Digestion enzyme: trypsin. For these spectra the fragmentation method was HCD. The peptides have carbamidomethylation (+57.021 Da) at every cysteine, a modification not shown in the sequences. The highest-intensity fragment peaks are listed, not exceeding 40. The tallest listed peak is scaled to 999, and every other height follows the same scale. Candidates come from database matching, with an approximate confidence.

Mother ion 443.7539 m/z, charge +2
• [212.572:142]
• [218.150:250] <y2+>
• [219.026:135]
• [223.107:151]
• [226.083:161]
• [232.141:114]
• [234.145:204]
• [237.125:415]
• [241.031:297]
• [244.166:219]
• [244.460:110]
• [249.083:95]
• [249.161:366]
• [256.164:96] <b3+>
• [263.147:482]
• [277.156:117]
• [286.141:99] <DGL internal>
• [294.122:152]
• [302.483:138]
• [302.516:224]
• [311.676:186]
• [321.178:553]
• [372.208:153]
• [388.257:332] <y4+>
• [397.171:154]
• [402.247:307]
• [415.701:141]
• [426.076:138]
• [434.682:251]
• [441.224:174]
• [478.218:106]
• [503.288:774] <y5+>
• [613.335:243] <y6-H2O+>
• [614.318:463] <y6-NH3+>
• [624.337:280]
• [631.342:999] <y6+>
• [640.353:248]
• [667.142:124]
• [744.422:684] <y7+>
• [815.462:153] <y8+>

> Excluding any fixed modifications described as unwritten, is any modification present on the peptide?
None to report.

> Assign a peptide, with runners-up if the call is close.
AAIQDGLAK
Match confidence: confident

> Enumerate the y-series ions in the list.
y2, y4, y5, y6, y7 and y8.

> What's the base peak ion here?
m/z 631.342 = y6+; the last 6 residues (QDGLAK), charge 1+.

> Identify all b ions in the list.
b3.

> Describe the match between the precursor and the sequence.
The calculated m/z is 443.7533, so the error is +1.4 ppm.